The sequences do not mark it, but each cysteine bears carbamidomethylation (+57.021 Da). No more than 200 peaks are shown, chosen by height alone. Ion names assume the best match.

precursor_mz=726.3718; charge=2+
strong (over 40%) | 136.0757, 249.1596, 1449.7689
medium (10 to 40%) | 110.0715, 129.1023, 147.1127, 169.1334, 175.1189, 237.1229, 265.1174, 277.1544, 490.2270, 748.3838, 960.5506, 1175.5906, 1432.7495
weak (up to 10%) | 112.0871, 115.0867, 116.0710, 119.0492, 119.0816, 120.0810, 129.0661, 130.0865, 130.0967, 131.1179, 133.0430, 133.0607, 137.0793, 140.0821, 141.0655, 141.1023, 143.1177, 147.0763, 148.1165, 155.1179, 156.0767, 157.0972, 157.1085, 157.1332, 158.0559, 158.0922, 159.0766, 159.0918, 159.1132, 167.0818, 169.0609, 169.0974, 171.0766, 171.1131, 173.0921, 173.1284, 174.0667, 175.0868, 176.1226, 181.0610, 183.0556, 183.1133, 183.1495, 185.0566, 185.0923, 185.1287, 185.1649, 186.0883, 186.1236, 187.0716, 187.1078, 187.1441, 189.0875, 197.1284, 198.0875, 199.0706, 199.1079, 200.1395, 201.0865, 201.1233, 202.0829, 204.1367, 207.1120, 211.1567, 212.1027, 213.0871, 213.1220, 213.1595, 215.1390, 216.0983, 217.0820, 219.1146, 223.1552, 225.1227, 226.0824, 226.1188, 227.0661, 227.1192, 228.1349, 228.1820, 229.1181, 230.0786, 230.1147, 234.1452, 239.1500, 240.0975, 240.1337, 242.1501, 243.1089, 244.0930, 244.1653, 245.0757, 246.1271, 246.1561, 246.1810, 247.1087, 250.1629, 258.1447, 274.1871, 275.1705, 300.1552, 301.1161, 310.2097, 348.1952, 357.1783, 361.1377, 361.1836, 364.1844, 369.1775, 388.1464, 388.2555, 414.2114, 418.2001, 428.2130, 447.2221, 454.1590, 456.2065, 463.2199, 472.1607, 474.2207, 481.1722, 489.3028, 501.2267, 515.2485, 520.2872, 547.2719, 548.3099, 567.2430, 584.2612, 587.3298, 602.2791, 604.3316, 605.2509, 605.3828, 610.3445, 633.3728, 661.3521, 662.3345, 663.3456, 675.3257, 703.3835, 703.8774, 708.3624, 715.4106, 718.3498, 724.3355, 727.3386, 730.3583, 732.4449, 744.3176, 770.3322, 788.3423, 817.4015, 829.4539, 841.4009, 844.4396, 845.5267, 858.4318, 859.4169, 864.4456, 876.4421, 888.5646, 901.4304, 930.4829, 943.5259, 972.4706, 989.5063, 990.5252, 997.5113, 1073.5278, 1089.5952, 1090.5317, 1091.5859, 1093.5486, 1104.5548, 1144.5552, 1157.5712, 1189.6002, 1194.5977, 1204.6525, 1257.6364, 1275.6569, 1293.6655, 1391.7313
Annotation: 147.1127 -> y1+, 275.1705 -> y2+, 388.2555 -> y3+, 489.3028 -> y4+, 604.3316 -> y5+, 661.3521 -> y6+, 748.3838 -> y7+, 876.4421 -> y8+, 1104.5548 -> y10+, 1175.5906 -> y11+, 277.1544 -> b2+, 348.1952 -> b3+, 463.2199 -> b4+, 129.1023 -> y1-H2O+, 130.0865 -> y1-NH3+, 258.1447 -> y2-NH3+, 858.4318 -> y8-H2O+, 859.4169 -> y8-NH3+, 1157.5712 -> y11-H2O+, 249.1596 -> a2+, 300.1552 -> int. IAD, 357.1783 -> int. DLQ, 361.1377 -> int. SGDT, 388.1464 -> int. QSGD, 428.2130 -> int. ADLQ, 136.0757 -> imm(Y), 137.0793 -> imm(Y) isotope, 148.1165 -> y1+ isotope, 250.1629 -> a2+ isotope
Top hit: YIADLQSGDTLQK [firm]
Modified residues: none
Elemental formula: C63H102N16O23
Theoretical neutral mass: 1450.7304 Da
Cleavages seen: 11 of 12
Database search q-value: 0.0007
Peptide ends: one end was not made by the enzyme
Order not shown by the fragments: Y1-I2

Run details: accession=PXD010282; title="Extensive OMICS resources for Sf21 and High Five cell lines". Species listed for the study: Spodoptera frugiperda and Trichoplusia ni. Sample conditions: strain: Sf21; material: cells; extract: tryptic peptides, high pH reversed-phase prefractionated; method: MaxQuant Andromeda peak list, HCD FTMS. Proteolysis was carried out with trypsin. These are deconvoluted peaks, so an ion of higher charge, the precursor included, can appear at its 1+ m/z.